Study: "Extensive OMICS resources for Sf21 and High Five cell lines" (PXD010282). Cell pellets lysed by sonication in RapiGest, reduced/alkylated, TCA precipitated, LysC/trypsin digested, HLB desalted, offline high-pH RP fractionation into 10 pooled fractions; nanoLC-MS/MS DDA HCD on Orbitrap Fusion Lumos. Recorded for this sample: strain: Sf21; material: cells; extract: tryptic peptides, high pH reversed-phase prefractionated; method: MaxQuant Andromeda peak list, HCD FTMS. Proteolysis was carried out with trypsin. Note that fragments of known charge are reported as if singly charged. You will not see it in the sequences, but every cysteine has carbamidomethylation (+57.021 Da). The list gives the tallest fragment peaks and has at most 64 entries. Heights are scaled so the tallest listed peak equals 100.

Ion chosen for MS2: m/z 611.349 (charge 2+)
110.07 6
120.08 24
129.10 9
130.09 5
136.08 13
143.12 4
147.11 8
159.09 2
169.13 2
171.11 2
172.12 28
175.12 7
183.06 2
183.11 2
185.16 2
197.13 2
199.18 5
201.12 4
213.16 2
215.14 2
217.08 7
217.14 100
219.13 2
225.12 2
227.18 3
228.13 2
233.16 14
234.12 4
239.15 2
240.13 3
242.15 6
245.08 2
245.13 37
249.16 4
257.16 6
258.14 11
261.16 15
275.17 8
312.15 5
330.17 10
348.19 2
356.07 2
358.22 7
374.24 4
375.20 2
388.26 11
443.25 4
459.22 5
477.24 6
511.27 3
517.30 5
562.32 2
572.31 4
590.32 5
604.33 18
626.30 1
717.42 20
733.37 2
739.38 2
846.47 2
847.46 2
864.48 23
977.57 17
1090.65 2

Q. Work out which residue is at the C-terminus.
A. K, that is, lysine.

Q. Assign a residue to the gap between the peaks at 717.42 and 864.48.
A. They sit 147.06 apart, and that matches phenylalanine (F) (residue mass 147.07).

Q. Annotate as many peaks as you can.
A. {"217.14": "a2", "245.13": "b2", "120.08": "imm(F)", "864.48": "y7", "717.42": "y6", "604.33": "y5", "977.57": "y8", "261.16": "internal IF", "233.16": "internal IF-CO", "388.26": "y3", "258.14": "y2-NH3", "330.17": "internal LSE", "129.10": "y1-H2O", "275.17": "y2", "147.11": "y1", "358.22": "b3", "217.08": "internal SE", "257.16": "y2-H2O", "242.15": "internal LQ", "477.24": "internal FLSE", "130.09": "y1-NH3", "199.18": "internal II-CO", "312.15": "internal LSE-H2O", "517.30": "y4", "443.25": "internal LSEL", "374.24": "internal IIF", "201.12": "internal LS", "227.18": "internal II", "183.11": "internal LS-H2O", "847.46": "y7-NH3", "1090.65": "y9", "348.19": "internal FLS", "846.47": "y7-H2O"}

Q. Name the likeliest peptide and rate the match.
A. MIIFLSELQK
Certainty: 99%
Other candidates: -

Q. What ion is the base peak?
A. The peak at m/z 217.14 is assigned to a2, which represents the first 2 residues (MI), charge 1+, minus CO.

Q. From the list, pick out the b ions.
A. b2 and b3.